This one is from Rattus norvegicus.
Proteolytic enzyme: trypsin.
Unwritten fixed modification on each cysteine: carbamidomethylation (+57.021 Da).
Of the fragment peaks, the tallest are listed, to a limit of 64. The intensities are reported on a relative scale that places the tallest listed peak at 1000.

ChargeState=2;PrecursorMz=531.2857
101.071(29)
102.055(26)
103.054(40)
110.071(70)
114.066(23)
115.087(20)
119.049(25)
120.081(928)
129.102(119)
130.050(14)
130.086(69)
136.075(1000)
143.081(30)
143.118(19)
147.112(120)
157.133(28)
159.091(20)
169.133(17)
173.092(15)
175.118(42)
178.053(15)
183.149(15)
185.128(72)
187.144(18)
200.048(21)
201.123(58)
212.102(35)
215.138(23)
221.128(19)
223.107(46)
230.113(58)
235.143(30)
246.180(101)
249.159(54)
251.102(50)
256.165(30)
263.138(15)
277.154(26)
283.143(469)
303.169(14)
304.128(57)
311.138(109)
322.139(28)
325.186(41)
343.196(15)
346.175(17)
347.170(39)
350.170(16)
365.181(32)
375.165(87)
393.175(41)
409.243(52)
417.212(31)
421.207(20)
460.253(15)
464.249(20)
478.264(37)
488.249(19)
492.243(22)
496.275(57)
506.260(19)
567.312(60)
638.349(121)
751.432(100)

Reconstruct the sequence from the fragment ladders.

Precursor at m/z 531.2857 and 2+, hence neutral mass 1060.557 Da.

y series | from C-terminus | start H2O + H+ (19.018):
y1 147.112: +128.094 = K
y2 246.180: +99.068 = V
y3 409.243: +163.063 = Y
y4 496.275: +87.032 = S
y5 567.312: +71.037 = A
y6 638.349: +71.037 = A
y7 751.432: +113.083 = L/I
Gap from the last y ion to MH+: 310.13 = possibly F + Y

That gives [gap 310.13]LAASYVK; these steps do not settle the rest. Read L as L or I.

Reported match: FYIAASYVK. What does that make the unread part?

310.13: FY, 310.132 by calculation
Total: 1060.559 Da calculated, 1060.557 Da from the precursor.

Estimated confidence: firm
Peaks accounted for:
y1	147.112
y2	246.180
y3	409.243
y4	496.275
y5	567.312
y6	638.349
y7	751.432
b2	311.138
y1-H2O	129.102
y1-NH3	130.086
y4-H2O	478.264
a2	283.143
internal-AA-CO	115.087
internal-AA	143.081
internal-IA-CO	157.133
internal-IA	185.128
internal-AAS-H2O	212.102
internal-SY-CO	223.107
internal-AAS	230.113
internal-YV-CO	235.143
internal-YI-CO	249.159
internal-SY	251.102
internal-IAA	256.165
internal-YV	263.138
internal-YI	277.154
internal-ASY-H2O	304.128
internal-ASY	322.139
internal-IAAS	343.196
internal-SYV	350.170
internal-AASY	393.175
internal-ASYV	421.207
immonium F	120.081
immonium Y	136.075